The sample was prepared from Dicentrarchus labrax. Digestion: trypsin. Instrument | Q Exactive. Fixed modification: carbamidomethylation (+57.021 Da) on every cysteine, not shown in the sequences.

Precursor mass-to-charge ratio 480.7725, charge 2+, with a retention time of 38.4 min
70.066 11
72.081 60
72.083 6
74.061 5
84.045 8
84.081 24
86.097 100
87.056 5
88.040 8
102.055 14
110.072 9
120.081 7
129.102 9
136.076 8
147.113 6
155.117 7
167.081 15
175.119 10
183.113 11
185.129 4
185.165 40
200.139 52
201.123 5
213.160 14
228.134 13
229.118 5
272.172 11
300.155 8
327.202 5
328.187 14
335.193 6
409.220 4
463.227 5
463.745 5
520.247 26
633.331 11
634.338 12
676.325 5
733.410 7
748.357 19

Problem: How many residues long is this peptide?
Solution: Peptide length = 9 residues.

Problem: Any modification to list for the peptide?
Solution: No modifications to list.

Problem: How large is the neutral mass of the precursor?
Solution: With 1.00728 as the proton mass, (m/z − 1.00728) × 2 = 959.530 Da.

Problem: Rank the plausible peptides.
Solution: NLVAEVSTK 0.98

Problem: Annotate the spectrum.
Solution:
72.081,Imm-V
74.061,Imm-T
84.045,Imm-E-H2O
84.081,Imm-K-NH3
86.097,Imm-L/I
87.056,a1
102.055,Imm-E
129.102,y1-H2O
147.113,y1
200.139,a2
201.123,internal-EV-CO
228.134,b2
229.118,internal-EV
300.155,internal-VAE
327.202,b3
335.193,y3
634.338,y6
733.410,y7
Apparently also in the isolation window: VLDLGSGSGR (2+), giving y1 175.119, b2 213.160, b3 328.187, y5 463.227, y6 520.247, y7 633.331, y8 748.357